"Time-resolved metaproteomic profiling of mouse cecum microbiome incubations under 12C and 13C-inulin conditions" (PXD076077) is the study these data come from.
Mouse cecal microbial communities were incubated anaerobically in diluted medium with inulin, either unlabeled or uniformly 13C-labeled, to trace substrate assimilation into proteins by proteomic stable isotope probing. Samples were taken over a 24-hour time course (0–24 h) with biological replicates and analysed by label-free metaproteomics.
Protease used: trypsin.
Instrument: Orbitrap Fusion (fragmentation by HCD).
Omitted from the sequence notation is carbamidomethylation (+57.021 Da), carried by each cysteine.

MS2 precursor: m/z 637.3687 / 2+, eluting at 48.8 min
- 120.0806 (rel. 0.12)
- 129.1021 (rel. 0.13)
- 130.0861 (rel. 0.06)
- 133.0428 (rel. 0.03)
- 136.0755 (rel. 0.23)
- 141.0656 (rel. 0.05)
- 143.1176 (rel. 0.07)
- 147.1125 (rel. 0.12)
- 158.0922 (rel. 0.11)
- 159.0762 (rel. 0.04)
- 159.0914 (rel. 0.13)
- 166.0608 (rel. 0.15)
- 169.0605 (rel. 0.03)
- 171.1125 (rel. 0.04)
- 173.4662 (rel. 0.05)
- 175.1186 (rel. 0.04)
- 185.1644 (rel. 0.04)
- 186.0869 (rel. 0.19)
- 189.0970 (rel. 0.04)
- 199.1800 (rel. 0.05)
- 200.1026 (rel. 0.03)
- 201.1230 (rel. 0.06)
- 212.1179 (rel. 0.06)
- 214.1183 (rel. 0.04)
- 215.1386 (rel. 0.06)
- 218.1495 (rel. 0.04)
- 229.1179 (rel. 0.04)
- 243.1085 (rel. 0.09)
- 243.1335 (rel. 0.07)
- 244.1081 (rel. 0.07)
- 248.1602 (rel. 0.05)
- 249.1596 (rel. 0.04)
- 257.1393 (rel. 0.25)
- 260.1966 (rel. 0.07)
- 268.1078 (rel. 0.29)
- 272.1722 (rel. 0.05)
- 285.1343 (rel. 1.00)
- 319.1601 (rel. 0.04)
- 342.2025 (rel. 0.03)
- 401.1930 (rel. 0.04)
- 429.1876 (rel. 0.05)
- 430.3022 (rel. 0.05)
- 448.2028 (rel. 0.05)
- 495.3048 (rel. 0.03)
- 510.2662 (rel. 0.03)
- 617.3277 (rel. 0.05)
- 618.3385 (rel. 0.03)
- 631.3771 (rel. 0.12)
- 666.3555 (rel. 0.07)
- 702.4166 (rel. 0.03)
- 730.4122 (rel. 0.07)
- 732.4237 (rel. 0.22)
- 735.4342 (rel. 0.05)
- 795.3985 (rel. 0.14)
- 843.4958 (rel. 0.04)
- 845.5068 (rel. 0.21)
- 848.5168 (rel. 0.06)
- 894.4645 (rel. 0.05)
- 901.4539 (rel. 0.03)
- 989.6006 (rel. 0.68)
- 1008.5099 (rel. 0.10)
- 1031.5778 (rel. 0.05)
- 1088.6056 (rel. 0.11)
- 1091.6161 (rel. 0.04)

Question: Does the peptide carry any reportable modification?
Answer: No modifications to list.

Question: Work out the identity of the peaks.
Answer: y1 +K = 147.1125 | y2 +I = 260.1966 | y4 +GI = 430.3022 | y9 = 989.6006 | y9 2+ = 495.3048 | b2 +FH = 285.1343 | b8 = 901.4539 | y1-H2O = 129.1021 | y1-NH3 = 130.0861 | a2 = 257.1393 | internal LG-CO = 143.1176 | internal LG = 171.1125 | internal PSVYLG = 617.3277 | Imm-F = 120.0806 | Imm-Y = 136.0755

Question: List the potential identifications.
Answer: {"FHPSVYLGIIK": "almost certain"}
Further peaks fit a co-eluting peptide: NAGWLTGATALAK (2+, m/z 637.35): b2 = 186.0869 | y2 = 218.1495 | b3 = 243.1085 | b4 = 429.1876 | y7 = 631.3771 | y8 = 732.4237 | y9 = 845.5068 | y11 = 1088.6056